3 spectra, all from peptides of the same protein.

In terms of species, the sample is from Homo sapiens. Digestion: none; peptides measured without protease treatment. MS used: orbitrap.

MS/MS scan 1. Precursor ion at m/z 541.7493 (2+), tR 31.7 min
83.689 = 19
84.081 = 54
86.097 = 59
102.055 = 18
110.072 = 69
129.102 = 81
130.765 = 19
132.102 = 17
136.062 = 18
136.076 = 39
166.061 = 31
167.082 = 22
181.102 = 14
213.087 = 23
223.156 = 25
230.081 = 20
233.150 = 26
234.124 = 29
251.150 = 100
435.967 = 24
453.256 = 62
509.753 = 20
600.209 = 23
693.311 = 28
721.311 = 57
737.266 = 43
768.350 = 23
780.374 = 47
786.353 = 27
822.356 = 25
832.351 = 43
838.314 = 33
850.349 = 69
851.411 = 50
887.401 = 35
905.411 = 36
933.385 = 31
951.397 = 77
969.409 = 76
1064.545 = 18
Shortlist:
- LHDAM[Oxidation]HETL - 0.99
Peaks accounted for:
83.689 = 19 (none)
84.081 = 54 (none)
86.097 = 59 (imm L/I)
102.055 = 18 (imm E)
110.072 = 69 (imm H)
129.102 = 81 (none)
130.765 = 19 (none)
132.102 = 17 (y1)
136.062 = 18 (none)
136.076 = 39 (none)
166.061 = 31 (none)
167.082 = 22 (none)
181.102 = 14 (none)
213.087 = 23 (none)
223.156 = 25 (a2)
230.081 = 20 (none)
233.150 = 26 (y2)
234.124 = 29 (none)
251.150 = 100 (b2)
435.967 = 24 (none)
453.256 = 62 (none)
509.753 = 20 (parent-CH4SO^2)
600.209 = 23 (none)
693.311 = 28 (a6)
721.311 = 57 (b6)
737.266 = 43 (none)
768.350 = 23 (y7-CH4SO)
780.374 = 47 (none)
786.353 = 27 (b7-CH4SO)
822.356 = 25 (a7)
832.351 = 43 (y7)
838.314 = 33 (none)
850.349 = 69 (b7)
851.411 = 50 (none)
887.401 = 35 (b8-CH4SO)
905.411 = 36 (y8-CH4SO)
933.385 = 31 (b8-H2O)
951.397 = 77 (b8)
969.409 = 76 (y8)
1064.545 = 18 (none)

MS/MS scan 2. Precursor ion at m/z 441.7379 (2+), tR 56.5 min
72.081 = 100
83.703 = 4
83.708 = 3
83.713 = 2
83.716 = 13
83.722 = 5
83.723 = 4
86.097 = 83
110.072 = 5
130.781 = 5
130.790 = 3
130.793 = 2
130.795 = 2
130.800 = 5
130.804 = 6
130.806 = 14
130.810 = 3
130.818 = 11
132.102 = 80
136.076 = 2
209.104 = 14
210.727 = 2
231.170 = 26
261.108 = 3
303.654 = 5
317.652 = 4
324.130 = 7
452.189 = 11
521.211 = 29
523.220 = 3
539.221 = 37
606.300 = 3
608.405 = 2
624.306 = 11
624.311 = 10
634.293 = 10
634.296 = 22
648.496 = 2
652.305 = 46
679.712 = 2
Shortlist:
- AHDQSLVL - 0.99
Peaks accounted for:
72.081 = 100 (imm V)
83.703 = 4 (none)
83.708 = 3 (none)
83.713 = 2 (none)
83.716 = 13 (none)
83.722 = 5 (none)
83.723 = 4 (none)
86.097 = 83 (imm L/I)
110.072 = 5 (imm H)
130.781 = 5 (none)
130.790 = 3 (none)
130.793 = 2 (none)
130.795 = 2 (none)
130.800 = 5 (none)
130.804 = 6 (none)
130.806 = 14 (none)
130.810 = 3 (none)
130.818 = 11 (none)
132.102 = 80 (y1)
136.076 = 2 (none)
209.104 = 14 (b2)
210.727 = 2 (none)
231.170 = 26 (y2)
261.108 = 3 (b5-H2O^2)
303.654 = 5 (none)
317.652 = 4 (b6-H2O^2)
324.130 = 7 (b3)
452.189 = 11 (b4)
521.211 = 29 (b5-H2O)
523.220 = 3 (none)
539.221 = 37 (b5)
606.300 = 3 (none)
608.405 = 2 (none)
624.306 = 11 (none)
624.311 = 10 (a6)
634.293 = 10 (none)
634.296 = 22 (b6-H2O)
648.496 = 2 (none)
652.305 = 46 (b6)
679.712 = 2 (none)

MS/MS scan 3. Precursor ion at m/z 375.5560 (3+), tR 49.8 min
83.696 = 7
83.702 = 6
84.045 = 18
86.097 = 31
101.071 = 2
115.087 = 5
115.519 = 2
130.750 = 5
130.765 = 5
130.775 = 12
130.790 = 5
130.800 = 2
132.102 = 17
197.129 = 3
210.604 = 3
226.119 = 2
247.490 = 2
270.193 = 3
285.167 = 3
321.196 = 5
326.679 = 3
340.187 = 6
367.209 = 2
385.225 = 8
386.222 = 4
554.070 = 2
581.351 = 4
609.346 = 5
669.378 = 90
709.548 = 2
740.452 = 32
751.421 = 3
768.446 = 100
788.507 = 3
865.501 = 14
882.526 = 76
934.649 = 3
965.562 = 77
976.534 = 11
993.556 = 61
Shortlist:
- RLDQRVPQI - 0.99
Peaks accounted for:
83.696 = 7 (none)
83.702 = 6 (none)
84.045 = 18 (imm Q-NH3)
86.097 = 31 (imm L/I)
101.071 = 2 (imm Q)
115.087 = 5 (none)
115.519 = 2 (none)
130.750 = 5 (none)
130.765 = 5 (none)
130.775 = 12 (none)
130.790 = 5 (none)
130.800 = 2 (none)
132.102 = 17 (y1)
197.129 = 3 (internal VP)
210.604 = 3 (none)
226.119 = 2 (internal PQ)
247.490 = 2 (none)
270.193 = 3 (b2)
285.167 = 3 (internal QR)
321.196 = 5 (none)
326.679 = 3 (b5-NH3^2)
340.187 = 6 (y3-NH3)
367.209 = 2 (b3-H2O)
385.225 = 8 (b3)
386.222 = 4 (none)
554.070 = 2 (none)
581.351 = 4 (none)
609.346 = 5 (none)
669.378 = 90 (b5)
709.548 = 2 (none)
740.452 = 32 (y6)
751.421 = 3 (b6-NH3)
768.446 = 100 (b6)
788.507 = 3 (none)
865.501 = 14 (b7)
882.526 = 76 (none)
934.649 = 3 (none)
965.562 = 77 (a8)
976.534 = 11 (b8-NH3)
993.556 = 61 (b8)

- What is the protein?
  Collagen alpha-3(VI) chain (COL6A3, P12111).